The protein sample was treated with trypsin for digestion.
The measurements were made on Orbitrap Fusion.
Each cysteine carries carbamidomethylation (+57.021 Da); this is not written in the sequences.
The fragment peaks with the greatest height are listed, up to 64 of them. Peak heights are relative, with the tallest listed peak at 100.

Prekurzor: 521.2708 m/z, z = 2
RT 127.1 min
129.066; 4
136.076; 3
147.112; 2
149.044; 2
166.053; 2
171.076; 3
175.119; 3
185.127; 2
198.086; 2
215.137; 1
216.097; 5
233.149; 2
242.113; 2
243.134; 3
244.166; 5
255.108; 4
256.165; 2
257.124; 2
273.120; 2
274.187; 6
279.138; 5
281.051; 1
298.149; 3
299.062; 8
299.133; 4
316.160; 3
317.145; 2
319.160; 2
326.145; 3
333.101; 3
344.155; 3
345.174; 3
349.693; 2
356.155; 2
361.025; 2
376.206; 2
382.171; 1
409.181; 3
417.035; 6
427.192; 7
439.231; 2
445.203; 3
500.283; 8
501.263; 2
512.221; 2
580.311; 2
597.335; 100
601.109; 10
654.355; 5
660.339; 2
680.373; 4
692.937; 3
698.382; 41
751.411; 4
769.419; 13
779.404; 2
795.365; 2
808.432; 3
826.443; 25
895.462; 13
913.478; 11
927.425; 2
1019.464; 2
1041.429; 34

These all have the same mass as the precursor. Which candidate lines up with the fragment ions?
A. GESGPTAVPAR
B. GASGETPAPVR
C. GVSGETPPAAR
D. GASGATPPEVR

Selected: D, GASGATPPEVR. b and y ion matches: 1 for A, 8 for B, 1 for C and 14 for D.

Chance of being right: 99%
Assignments: y1 (175.119), y2 (274.187), y4 (500.283), y5 (597.335), y6 (698.382), y6++ (349.693), y7 (769.419), y8 (826.443), y9 (913.478), b2 (129.066), b3 (216.097), b4 (273.120), b5 (344.155), b6 (445.203), y5-NH3 (580.311), y6-H2O (680.373), y7-H2O (751.411), y7-H2O++ (376.206), y8-H2O (808.432), y9-H2O (895.462), b3-H2O (198.086), b4-H2O (255.108), b5-H2O (326.145), b6-H2O (427.192), a5 (316.160), internal SGAT (317.145)